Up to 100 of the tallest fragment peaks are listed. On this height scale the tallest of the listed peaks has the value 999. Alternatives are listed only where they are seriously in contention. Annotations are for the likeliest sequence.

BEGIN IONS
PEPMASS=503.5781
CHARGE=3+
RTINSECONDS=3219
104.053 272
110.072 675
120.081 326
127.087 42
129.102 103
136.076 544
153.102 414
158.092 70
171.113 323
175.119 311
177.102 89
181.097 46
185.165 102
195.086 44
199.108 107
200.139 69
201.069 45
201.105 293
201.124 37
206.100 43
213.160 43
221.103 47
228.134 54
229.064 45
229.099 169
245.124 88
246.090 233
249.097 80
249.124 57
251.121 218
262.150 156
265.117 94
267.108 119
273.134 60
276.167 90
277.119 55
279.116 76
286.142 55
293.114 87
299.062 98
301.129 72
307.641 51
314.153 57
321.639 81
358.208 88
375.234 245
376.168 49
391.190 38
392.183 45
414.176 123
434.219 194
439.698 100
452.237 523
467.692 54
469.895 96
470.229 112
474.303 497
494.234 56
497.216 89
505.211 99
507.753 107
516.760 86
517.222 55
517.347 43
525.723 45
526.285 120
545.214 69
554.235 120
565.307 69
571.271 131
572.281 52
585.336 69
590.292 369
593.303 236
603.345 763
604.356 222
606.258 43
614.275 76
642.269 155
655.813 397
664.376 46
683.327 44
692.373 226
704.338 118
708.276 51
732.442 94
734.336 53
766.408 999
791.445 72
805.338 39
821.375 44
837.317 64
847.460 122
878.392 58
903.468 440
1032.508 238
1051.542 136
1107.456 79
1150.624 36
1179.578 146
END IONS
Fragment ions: 175.12 -> y1, 262.15 -> y2, 375.23 -> y3, 474.30 -> y4, 603.35 -> y5, 766.41 -> y6, 903.47 -> y7, 452.24 -> y7^2+, 1032.51 -> y8, 516.76 -> y8^2+, 1179.58 -> y9, 590.29 -> y9^2+, 655.81 -> y10^2+, 704.34 -> y11^2+, 469.90 -> y11^3+, 199.11 -> b2, 606.26 -> b5, 158.09 -> y1-17, 245.12 -> y2-17, 358.21 -> y3-17, 585.34 -> y5-18, 507.75 -> y8-18^2+, 181.10 -> b2-18, 171.11 -> a2, 185.17 -> int. VI-28, 201.11 -> int. PM-28, 201.12 -> int. IS, 213.16 -> int. VI, 229.10 -> int. PM, 249.10 -> int. EH-18, 249.12 -> int. FE-28, 251.12 -> int. MF-28, 265.12 -> int. YE-28, 267.11 -> int. EH, 273.13 -> int. HY-28, 277.12 -> int. FE, 279.12 -> int. MF, 293.11 -> int. YE, 301.13 -> int. HY, 376.17 -> int. PMF, 392.18 -> int. YEV, 414.18 -> int. FEH, 505.21 -> int. PMFE, 545.21 -> int. MFEH, 642.27 -> int. PMFEH, 805.34 -> int. PMFEHY, 104.05 -> imm M, 110.07 -> imm H, 120.08 -> imm F, 136.08 -> imm Y, 470.23 -> y11^3+ 13C
Interpretation: TPMFEHYEVISR
Probability: 99%
Molecular formula: C68H101N17O20S
Calculated monoisotopic mass: 1507.7129 Da
Share of listed intensity explained: 70%
Bond coverage: 11 of 11
Protein match: Histidine--tRNA ligase (hisS, A0AAX1K235)
Protein's organism: Streptococcus mutans
Precursor neutral mass: 1507.712 Da
Residues the ladder does not order: none
Probable second peptide in the scan: HGIEGVVVIGGDGSYHGAMR (4+), giving 195.09 -> b2, 434.22 -> y4, 494.23 -> b5, 593.30 -> b6, 692.37 -> b7, 734.34 -> y6, 791.45 -> b8, 821.38 -> y7, 878.39 -> y8, 1107.46 -> y11

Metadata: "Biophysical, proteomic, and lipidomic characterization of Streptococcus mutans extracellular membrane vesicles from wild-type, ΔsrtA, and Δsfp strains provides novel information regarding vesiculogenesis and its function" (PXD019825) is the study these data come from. Organism of origin: Streptococcus mutans serotype C. The digestion used trypsin. The experiment used Q Exactive HF as its mass spectrometer.